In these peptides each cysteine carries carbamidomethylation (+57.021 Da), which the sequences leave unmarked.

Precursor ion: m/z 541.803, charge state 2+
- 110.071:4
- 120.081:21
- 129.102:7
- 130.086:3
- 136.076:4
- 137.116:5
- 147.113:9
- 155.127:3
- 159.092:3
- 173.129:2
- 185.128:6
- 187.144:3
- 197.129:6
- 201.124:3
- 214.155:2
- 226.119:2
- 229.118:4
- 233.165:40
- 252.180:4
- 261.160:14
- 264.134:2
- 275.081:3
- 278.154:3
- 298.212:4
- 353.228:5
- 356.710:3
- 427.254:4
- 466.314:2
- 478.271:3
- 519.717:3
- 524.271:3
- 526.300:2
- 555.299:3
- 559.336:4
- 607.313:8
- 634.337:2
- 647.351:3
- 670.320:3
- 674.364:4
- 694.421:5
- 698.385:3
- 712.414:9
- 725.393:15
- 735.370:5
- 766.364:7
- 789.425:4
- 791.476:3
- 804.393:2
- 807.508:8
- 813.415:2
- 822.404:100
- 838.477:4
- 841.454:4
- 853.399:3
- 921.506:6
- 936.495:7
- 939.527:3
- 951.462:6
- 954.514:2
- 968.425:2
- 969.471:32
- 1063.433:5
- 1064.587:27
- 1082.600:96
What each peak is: y1 +K at 147.113, y4 +HFK at 559.336, y5 +D at 674.364, b5 at 524.271, b8 +HFK at 936.495, y1-H2O at 129.102, y1-NH3 at 130.086, y7-NH3 at 841.454, b3-H2O at 278.154, a2 at 197.129, precursor at 1082.600, imm(H) at 110.071, imm(F) at 120.081
Best hit: (-17.03)-QLALDHFKK, probability 90%
Theoretical neutral mass: 1081.5920 Da
Bond coverage: 3 of 8
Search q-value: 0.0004
Measured neutral mass: 1081.591 Da
Order not fixed by the main ion series: Q1-L4, H6-K8

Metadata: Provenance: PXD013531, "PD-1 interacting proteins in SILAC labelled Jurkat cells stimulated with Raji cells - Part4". The sample comes from Homo sapiens. Recorded for this sample: strain: Jurkat T cells with heavy-labelled Raji B cells; material: PD-1-OST affinity-purified complexes from cell lysate; extract: Strep-Tactin affinity purification. Proteins were digested with trypsin. Instrument of acquisition: Orbitrap Fusion Lumos. Fragment m/z values are singly charged equivalents where a charge could be assigned, and as recorded otherwise.